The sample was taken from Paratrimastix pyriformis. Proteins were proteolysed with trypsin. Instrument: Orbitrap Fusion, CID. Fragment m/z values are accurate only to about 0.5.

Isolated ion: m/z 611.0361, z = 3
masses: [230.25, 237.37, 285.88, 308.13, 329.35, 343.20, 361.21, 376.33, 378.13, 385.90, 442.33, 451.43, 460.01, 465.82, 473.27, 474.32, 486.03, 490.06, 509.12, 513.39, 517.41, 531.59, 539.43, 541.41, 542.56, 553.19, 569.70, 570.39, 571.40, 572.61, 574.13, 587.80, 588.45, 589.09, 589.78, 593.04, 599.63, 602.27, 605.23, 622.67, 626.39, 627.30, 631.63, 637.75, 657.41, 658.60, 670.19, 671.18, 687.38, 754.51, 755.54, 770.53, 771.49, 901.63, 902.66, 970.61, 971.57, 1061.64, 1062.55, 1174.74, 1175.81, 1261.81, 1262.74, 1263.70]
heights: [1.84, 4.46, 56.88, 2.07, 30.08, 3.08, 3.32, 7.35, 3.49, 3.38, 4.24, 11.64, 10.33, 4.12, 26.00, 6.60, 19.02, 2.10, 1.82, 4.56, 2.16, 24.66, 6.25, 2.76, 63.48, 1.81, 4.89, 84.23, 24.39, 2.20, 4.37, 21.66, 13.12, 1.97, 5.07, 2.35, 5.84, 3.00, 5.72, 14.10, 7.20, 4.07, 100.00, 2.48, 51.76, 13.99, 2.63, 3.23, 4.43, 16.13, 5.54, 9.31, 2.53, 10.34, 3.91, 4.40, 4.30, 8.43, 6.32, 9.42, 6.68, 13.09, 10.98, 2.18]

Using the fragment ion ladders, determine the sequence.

At charge 3+, a precursor m/z of 611.0361 gives a neutral mass of 1830.086 Da.

y series | from C-terminus | start H2O + H+ (19.018):
y1 376.33: +357.31 = K(+229.16)
y2 473.27: +96.94 = P
y3 570.39: +97.12 = P
y4 657.41: +87.02 = S
y5 770.53: +113.12 = L/I
MH+ exceeds the last y ion by 1060.56, corresponding to a gap, not read here

Here is the b series, read from the N-terminus and starting from a proton (1.007):
b1 343.20: +342.19 = L/I with the terminal +229.16
b3 513.39: +170.19 = maybe A + V, or G + L/I; order not shown
b4 626.39: +113.00 = L/I
b5 754.51: +128.12 = Q
b6 901.63: +147.12 = F
b7 1061.64: +160.01 = C(+57.02)
b8 1174.74: +113.10 = L/I
b9 1261.81: +87.07 = S
The last b ion falls 551.27 short of MH+ minus water, which corresponds to a gap, not read here

Putting the steps together: (+229.16)-L[gap 170.19]LQFC(+57.02)LSPPK(+229.16). This is not a full sequence. Each L may be isoleucine.

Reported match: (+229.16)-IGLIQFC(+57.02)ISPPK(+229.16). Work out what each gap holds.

The gap of 170.19 is GL, calculated 170.106.
Its calculated mass is 1830.084 Da, and the precursor gives 1830.086.

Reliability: 99%
Peak annotations:
y2(2+)	237.37
y3(2+)	285.88
y4(2+)	329.35
b1	343.20
y1	376.33
y5(2+)	385.90
b6-H2O(2+)	442.33
b6(2+)	451.43
y6(2+)	465.82
y2	473.27
y2+i	474.32
b3	513.39
b7(2+)	531.59
y7(2+)	539.43
y3	570.39
y3+i	571.40
b8(2+)	587.80
b9-H2O(2+)	622.67
b4	626.39
b9(2+)	631.63
y4	657.41
y4+i	658.60
b5	754.51
b5+i	755.54
y5	770.53
y5+i	771.49
b6	901.63
b6+i	902.66
b7	1061.64
b7+i	1062.55
b8	1174.74
b8+i	1175.81
b9	1261.81
b9+i	1262.74